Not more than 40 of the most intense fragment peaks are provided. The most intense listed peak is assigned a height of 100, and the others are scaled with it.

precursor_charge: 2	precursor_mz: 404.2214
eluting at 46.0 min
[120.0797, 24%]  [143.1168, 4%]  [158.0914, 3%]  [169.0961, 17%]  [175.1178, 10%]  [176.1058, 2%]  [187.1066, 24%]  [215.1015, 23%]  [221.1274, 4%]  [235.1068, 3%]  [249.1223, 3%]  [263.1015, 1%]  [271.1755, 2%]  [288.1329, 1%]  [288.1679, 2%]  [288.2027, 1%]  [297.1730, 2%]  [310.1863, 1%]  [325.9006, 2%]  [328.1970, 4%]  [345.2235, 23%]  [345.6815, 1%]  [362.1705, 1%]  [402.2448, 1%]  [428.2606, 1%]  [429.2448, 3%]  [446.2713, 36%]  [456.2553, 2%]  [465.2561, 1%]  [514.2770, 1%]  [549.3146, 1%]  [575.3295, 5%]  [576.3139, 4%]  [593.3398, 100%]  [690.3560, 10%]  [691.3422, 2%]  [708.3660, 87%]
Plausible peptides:
  VDFTGLR | 99%
Modified residues: none
Calculated mass: 806.4287 Da
Precursor error: -0.5 ppm
Cleavages seen: 6 of 6
Observed mass: 806.428 Da
Ions assigned: y1 (175.1178), y2 (288.2027), y3 (345.2235), y4 (446.2713), y5 (593.3398), y5^2 (297.1730), y6 (708.3660), b2 (215.1015), b3 (362.1705), y1-17 (158.0914), y2-17 (271.1755), y3-17 (328.1970), y4-18 (428.2606), y4-17 (429.2448), y5-18 (575.3295), y5-17 (576.3139), y5-18^2 (288.1679), y6-18 (690.3560), y6-17 (691.3422), y6-18^2 (345.6815), a2 (187.1066), internal FT-28 (221.1274), internal DF-28 (235.1068), internal FT (249.1223), internal DF (263.1015), imm F (120.0797)

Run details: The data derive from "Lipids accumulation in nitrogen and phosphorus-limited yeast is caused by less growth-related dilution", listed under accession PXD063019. The study's record names Yarrowia lipolytica and Rhodotorula toruloides. Recorded for this sample: strain: IFO0880; material: cells; method: label-free data-dependent acquisition, Orbitrap Fusion Lumos. Digestion: trypsin. Fragmentation = HCD.